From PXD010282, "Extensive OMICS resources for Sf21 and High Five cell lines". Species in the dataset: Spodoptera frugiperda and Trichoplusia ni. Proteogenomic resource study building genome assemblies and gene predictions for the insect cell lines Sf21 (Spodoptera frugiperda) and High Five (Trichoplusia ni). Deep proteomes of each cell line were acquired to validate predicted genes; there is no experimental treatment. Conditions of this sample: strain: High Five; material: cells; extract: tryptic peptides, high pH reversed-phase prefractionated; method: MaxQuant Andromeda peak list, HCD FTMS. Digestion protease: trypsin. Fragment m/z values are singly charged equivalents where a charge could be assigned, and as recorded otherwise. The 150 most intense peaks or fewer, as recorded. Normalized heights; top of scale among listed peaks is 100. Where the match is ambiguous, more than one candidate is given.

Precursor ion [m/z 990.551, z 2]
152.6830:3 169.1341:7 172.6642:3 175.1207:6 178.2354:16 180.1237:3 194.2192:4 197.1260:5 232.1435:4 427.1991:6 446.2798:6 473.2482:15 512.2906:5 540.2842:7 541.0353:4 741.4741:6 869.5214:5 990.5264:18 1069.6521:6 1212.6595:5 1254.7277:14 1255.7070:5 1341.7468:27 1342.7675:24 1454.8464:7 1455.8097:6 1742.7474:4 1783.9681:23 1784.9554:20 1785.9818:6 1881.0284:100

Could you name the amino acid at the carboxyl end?
Arginine [R].

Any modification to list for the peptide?
The answer is no.

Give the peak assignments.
[(175.1207, "y1"), (446.2798, "y4"), (741.4741, "y7"), (869.5214, "y8"), (1069.6521, "y10"), (1254.7277, "y12"), (1341.7468, "y13"), (1454.8464, "y14"), (1783.9681, "y17"), (1881.0284, "y18"), (197.1260, "b2"), (169.1341, "a2")]

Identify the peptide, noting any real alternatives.
1. VPPTMISGQSIQPVVALSR - 0.99

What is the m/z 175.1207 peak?
m/z 175.1207, ion y1, the last residue (R), charge 1+.